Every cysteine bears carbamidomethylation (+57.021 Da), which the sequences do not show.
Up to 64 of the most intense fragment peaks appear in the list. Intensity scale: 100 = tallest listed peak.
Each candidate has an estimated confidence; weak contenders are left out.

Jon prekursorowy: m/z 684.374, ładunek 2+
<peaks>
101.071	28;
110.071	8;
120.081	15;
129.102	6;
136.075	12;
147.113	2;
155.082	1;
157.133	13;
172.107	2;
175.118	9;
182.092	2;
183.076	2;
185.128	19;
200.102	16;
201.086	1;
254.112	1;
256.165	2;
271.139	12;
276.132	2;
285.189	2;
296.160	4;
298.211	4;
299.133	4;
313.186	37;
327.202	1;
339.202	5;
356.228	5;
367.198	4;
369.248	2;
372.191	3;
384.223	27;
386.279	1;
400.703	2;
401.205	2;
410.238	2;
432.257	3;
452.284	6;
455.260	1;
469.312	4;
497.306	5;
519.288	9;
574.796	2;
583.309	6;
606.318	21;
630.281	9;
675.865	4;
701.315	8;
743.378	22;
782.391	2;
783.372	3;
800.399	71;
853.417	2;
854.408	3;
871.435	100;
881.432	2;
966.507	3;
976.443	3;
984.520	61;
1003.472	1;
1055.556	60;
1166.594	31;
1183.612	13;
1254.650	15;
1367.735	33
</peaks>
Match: LAQALAGHSSSGLR
Match confidence: 99%
Molecular formula: C57H98N20O19
Calculated mass: 1366.7317 Da
Intensity explained: 87%
Bonds covered: 11 of 13
Protein match: Capping protein, Arp2/3 and myosin-I linker protein 2 (CARMIL2, Q6F5E8)
Position in protein: 265-278
Organism: Homo sapiens
Precursor neutral mass: 1366.733 Da
Residues the ladder does not order: S11-L13
Fragment annotation: 175.118 = y1; 432.257 = y4; 519.288 = y5; 606.318 = y6; 743.378 = y7; 372.191 = y7 2+; 800.399 = y8; 400.703 = y8 2+; 871.435 = y9; 984.520 = y10; 1055.556 = y11; 1183.612 = y12; 1254.650 = y13; 185.128 = b2; 313.186 = b3; 384.223 = b4; 497.306 = b5; 782.391 = y8-H2O; 783.372 = y8-NH3; 853.417 = y9-H2O; 854.408 = y9-NH3; 966.507 = y10-H2O; 1166.594 = y12-NH3; 583.309 = y12-H2O 2+; 296.160 = b3-NH3; 367.198 = b4-NH3; 157.133 = a2; 285.189 = a3; 356.228 = a4; 469.312 = a5; 1367.735 = precursor; 172.107 = internal-AQ-CO; 200.102 = internal-AQ; 256.165 = internal-ALA; 271.139 = internal-AQA; 101.071 = imm Q; 110.071 = imm H; 401.205 = y8 2+ M+1

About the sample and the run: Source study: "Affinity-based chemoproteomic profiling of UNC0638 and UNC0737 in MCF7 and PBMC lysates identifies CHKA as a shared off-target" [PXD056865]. Sample from Homo sapiens. The sample: strain: peripheral blood mononuclear cells; material: whole cell lysate; extract: affinity pull-down on immobilised UNC0965 (biotinylated UNC0638). Protease for the digest: trypsin. Which instrument? Q Exactive. Fragment peaks have been charge-reduced to 1+ wherever their charge could be determined.